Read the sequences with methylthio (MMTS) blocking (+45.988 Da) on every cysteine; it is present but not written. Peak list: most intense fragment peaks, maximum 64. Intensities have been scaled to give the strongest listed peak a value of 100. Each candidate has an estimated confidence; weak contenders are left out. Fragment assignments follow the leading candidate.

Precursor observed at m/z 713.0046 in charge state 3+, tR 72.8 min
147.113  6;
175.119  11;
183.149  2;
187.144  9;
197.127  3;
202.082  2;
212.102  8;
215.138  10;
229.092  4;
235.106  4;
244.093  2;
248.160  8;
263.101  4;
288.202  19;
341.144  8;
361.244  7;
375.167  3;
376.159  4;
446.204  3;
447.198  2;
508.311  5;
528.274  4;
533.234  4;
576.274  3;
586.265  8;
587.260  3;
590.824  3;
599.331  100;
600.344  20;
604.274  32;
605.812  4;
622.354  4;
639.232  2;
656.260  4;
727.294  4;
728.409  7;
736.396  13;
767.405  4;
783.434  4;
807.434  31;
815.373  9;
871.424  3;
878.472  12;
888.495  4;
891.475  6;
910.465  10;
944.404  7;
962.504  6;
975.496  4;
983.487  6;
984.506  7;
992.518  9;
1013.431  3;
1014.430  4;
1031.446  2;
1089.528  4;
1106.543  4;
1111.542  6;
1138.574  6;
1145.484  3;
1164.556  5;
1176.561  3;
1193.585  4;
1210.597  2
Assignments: 147.113: y1; 248.160: y2; 361.244: y3; 508.311: y4; 622.354: y5; 736.396: y6; 807.434: y7; 878.472: y8; 992.518: y9; 1106.543: y10; 1193.585: y11; 375.167: b3; 446.204: b4; 533.234: b5; 604.274: b6; 815.373: b8; 944.404: b9; 1031.446: b10; 1145.484: b11; 975.496: y9-NH3; 1089.528: y10-NH3; 1176.561: y11-NH3; 586.265: b6-H2O; 1013.431: b10-H2O; 1014.430: b10-NH3; 341.144: int PNE; 376.159: int NNF; 447.198: int ANNF; 656.260: int PNESNN
Matches:
1. KMDASAPNESNNAANNFLTK [almost certain, 99%]
Chemical formula: C88H141N27O33S | Theoretical neutral mass: 2135.9906 Da | Cleavages seen: 16 of 19 | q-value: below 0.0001

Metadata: The sample was taken from Saccharomyces cerevisiae. Yeast grown in YPD to mid-log phase and lysed by cryogrinding with NEM. Lysate was native or urea-denatured, then pulled down with OtUBD or control resin and eluted with glycine pH 2.5. Proteins were MMTS-alkylated, trypsin-digested and analysed by LC-MS/MS on a Q Exactive. enzyme=trypsin. The mass spectrometer used for acquisition was Q Exactive.